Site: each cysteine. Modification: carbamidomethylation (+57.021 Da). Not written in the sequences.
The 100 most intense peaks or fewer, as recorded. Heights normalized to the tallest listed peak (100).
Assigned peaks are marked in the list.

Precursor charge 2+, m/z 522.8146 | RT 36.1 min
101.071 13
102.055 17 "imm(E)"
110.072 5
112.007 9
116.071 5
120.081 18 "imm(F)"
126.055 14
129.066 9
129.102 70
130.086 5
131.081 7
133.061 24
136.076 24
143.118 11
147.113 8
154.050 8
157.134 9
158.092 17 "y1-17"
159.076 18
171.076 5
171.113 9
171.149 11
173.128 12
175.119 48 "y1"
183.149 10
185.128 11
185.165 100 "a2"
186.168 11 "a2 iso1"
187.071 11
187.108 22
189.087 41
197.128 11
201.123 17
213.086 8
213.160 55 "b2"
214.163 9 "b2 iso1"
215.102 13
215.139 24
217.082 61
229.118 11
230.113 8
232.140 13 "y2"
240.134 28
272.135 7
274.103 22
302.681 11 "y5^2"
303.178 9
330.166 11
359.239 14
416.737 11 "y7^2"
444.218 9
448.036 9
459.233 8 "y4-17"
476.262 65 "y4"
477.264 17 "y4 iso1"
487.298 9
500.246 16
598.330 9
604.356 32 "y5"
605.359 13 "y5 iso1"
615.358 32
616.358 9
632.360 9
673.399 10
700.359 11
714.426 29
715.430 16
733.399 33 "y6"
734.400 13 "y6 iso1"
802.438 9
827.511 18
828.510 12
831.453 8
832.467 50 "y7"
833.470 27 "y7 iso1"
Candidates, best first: {"LVVEKPFGR": "very strong, 99%"}
PTMs: none
Theoretical neutral mass: 1043.6128 Da
Error: +1.8 ppm
Intensity explained: 41%
Bond coverage: 6 of 8
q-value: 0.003
Source protein: Glucose-6-phosphate 1-dehydrogenase (zwf, P29686)
Position in protein: 164-172
Species: Synechococcus elongatus
Neutral mass: 1043.615 Da
Order not fixed by the main ion series: L1-V2, P6-F7

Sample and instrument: Taxonomy: Synechococcus elongatus PCC 7942 = FACHB-805. Sample conditions: strain: PCC 7942; material: isolated thylakoid membranes; genotype: wild type; medium: BG11; treatment: growth light (40 µmol photons m-2 s-1); time: 14 days. Proteins were digested with trypsin. The mass spectrometer was Q Exactive.